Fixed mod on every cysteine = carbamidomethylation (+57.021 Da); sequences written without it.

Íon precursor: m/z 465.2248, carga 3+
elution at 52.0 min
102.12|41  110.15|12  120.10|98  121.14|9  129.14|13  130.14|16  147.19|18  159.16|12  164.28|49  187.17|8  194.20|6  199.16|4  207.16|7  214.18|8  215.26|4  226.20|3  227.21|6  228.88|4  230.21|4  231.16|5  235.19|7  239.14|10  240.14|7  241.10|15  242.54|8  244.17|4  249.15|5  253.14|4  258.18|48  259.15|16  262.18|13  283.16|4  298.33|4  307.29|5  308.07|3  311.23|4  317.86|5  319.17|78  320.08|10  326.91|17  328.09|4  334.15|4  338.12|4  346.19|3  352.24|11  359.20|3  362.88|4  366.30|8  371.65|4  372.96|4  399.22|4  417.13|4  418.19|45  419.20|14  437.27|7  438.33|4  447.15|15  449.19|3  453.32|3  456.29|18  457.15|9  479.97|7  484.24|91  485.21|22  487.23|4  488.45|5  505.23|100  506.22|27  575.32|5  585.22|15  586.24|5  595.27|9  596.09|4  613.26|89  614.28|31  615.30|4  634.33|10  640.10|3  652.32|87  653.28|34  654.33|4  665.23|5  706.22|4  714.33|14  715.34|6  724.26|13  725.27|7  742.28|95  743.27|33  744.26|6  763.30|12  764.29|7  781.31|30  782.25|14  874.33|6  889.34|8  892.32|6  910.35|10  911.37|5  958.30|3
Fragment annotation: 147.19 [y1+], 262.18 [y2+], 319.17 [y3+], 418.19 [y4+], 505.23 [y5+], 652.32 [y6+], 326.91 [y6++], 781.31 [y7+], 910.35 [y8+], 258.18 [b2+], 484.24 [b4+], 242.54 [b4++], 613.26 [b5+], 742.28 [b6+], 371.65 [b6++], 889.34 [b7+], 487.23 [y5-H2O+], 634.33 [y6-H2O+], 763.30 [y7-H2O+], 241.10 [b2-NH3+], 338.12 [b3-NH3+], 595.27 [b5-H2O+], 724.26 [b6-H2O+], 129.14 [a1+], 230.21 [a2+], 120.10 [imm(F)], 419.20 [y4+ isotope], 485.21 [b4+ isotope], 506.22 [y5+ isotope], 596.09 [b5-H2O+ isotope], 614.28 [b5+ isotope], 653.28 [y6+ isotope], 743.27 [b6+ isotope], 782.25 [y7+ isotope], 911.37 [y8+ isotope]
Assignment: RTPEEEFSVGDK
Assignment confidence: 0.99
Modified residues: none
Precursor error: +0.3 ppm
Bonds covered: 9 of 11
Measured neutral mass: 1392.653 Da

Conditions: The peptides result from digestion with trypsin. The fragmentation method was HCD. Fragment tolerance: 0.5 m/z.